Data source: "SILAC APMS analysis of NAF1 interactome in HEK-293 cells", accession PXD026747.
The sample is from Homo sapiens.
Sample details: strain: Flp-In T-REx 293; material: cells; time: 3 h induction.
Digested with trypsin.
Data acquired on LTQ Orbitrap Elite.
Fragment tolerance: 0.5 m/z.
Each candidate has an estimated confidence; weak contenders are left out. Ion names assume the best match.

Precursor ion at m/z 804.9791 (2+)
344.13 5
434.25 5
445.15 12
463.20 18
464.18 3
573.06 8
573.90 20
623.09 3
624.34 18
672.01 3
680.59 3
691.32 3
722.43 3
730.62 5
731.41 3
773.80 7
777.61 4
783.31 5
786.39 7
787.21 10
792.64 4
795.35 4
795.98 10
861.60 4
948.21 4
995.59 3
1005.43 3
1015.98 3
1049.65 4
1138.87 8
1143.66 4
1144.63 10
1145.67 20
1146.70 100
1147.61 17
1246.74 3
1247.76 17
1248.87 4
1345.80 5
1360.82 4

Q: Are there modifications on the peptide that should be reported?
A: Yes, report a SILAC label on K15.

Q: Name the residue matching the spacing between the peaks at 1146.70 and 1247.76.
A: With a residue mass of 101.05, threonine (T) matches the gap of 101.06.

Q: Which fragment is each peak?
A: b3-H2O 344.13, y4 434.25, b4-H2O 445.15, b4 463.20, b4 13C 464.18, y11++ 573.90, y12++ 624.34, y13-H2O++ 672.01, y14-H2O++ 722.43, p-H2O++ 795.98, y8 861.60, y10 1049.65, y11 1146.70, y11 13C 1147.61, y12 1247.76, y12 13C 1248.87, b13 1345.80, y13 1360.82

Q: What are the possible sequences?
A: FTITPSTTQVVGILK[+4.0251]
Conf.: very strong, 99%

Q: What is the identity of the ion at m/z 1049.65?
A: Assignment for m/z 1049.65: y10, i.e. the last 10 residues (STTQVVGILK), charge 1+.

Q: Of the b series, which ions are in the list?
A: b4 and b13.